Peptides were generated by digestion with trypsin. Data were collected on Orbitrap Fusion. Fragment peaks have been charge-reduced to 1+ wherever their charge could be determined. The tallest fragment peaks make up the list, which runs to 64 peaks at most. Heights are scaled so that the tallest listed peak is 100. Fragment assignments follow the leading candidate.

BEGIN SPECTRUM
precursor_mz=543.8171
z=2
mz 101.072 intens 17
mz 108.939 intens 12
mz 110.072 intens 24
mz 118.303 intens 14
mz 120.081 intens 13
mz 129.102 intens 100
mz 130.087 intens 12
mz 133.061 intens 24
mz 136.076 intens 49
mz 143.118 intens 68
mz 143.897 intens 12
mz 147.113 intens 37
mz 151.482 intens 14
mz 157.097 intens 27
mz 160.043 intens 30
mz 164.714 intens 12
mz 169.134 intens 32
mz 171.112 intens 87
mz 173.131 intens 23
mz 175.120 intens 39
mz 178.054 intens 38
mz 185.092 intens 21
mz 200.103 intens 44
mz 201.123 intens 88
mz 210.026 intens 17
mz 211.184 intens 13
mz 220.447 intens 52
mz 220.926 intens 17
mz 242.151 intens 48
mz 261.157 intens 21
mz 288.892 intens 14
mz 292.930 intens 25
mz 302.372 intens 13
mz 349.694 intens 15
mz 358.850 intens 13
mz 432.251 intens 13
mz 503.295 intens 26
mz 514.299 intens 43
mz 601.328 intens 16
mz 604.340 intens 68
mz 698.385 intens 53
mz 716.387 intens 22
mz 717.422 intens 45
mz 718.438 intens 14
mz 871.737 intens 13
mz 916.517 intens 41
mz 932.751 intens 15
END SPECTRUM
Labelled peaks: 101.072: imm Q, 143.118: a2, 171.112: b2, 175.120: y1, 242.151: b3, 432.251: y4, 503.295: y5, 604.340: y6, 717.422: y7, 916.517: y9
Peptide matches:
#1 AVAQLTASGLR - 99%
PTMs: none
Elemental formula: C46H83N15O15
Calculated mass: 1085.6193 Da
Precursor mass error: +0.3 ppm
Matched intensity: 31%
Bonds covered: 7 of 10
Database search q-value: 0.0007
Measured neutral mass: 1085.620 Da
Residues whose order the peaks leave open: A1-V2, S8-L10